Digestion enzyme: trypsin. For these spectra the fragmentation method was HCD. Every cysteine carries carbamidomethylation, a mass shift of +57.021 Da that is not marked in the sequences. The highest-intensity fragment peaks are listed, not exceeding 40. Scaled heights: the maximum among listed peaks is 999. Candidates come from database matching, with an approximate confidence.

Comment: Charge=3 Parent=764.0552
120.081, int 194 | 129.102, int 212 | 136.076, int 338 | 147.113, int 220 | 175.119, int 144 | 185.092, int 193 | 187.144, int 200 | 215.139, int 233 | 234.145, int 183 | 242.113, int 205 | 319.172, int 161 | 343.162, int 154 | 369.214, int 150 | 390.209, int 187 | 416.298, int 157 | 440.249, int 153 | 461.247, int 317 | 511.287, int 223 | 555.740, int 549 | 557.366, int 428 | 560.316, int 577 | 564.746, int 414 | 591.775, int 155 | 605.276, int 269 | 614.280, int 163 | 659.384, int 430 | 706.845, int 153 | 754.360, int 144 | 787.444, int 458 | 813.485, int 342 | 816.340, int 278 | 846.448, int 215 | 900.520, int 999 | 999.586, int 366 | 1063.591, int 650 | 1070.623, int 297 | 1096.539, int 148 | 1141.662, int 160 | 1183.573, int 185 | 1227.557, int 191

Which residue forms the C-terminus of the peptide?
Arginine, i.e. R.

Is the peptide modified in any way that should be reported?
No reportable modification.

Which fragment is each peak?
175.12: y_1, 319.17: y_3, 390.21: y_4, 461.25: y_5, 560.32: y_6, 659.38: y_7, 787.44: y_8, 900.52: y_9, 1063.59: y_10, 816.34: b_9, 564.75: b_12 2+, 1227.56: b_13, 614.28: b_13 2+, 555.74: b_12-H2O 2+, 605.28: b_13-H2O 2+, 185.09: internal-PS, 242.11: internal-GPS, 136.08: imm Y

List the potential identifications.
RGPSGCSGGPNTVYLQVVAAGSR [0.99]

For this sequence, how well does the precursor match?
The theoretical value, m/z 764.0501, yields a relative error of +6.7 ppm.